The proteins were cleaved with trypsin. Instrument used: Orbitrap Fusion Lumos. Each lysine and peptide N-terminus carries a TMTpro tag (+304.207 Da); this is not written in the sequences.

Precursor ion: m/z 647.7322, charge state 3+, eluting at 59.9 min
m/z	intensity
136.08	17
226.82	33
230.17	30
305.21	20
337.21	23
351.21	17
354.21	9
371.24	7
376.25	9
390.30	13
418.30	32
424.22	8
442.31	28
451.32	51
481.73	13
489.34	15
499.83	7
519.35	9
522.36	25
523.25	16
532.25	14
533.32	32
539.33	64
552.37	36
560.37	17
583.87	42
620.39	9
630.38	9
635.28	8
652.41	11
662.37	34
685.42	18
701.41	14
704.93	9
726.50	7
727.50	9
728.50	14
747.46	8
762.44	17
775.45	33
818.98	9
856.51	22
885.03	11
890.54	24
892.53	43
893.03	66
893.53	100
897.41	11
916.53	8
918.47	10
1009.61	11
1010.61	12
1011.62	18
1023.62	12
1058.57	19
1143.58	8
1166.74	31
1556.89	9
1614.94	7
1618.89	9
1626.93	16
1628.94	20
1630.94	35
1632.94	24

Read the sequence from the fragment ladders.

Taking the precursor at m/z 647.7322 with its charge of 3+, we get a neutral mass of 1940.175 Da.

b series | from N-terminus | start H+ (1.007):
b1 418.30: +417.29 = L/I with the terminal +304.21
b2 533.32: +115.02 = D
b3 662.37: +129.05 = possibly E
b4 775.45: +113.08 = L/I
b 1058.57: +283.12 = a gap (could be P + W, in either order)
Whole peptide (MH+, less water) minus the last b ion: 864.60 = possibly K(+304.21) + K(+304.21)

From these steps alone: LD[gap 129.05]L[gap 283.12][gap 864.60]. L is written for L/I.

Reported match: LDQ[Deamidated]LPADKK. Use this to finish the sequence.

Gap 129.05 -> Q[Deamidated] (129.043)
Gap 283.12 -> PAD (283.117)
Gap 864.60 -> K[TMTpro]K[TMTpro] (864.604)
The peptide's calculated mass is 1940.176 Da.

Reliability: almost certain
Annotated peaks:
y1 +K: 451.32
y2²⁺ +K: 442.31
y3²⁺ +D: 499.83
y5 +PA: 1166.74
y5²⁺: 583.87
y7²⁺ +Q[Deamidated]L: 704.93
b1 +L: 418.30
b2 +D: 533.32
b3 +Q[Deamidated]: 662.37
b4 +L: 775.45
b7 +PAD: 1058.57
a1: 390.30
a4: 747.46
tag ion: 305.21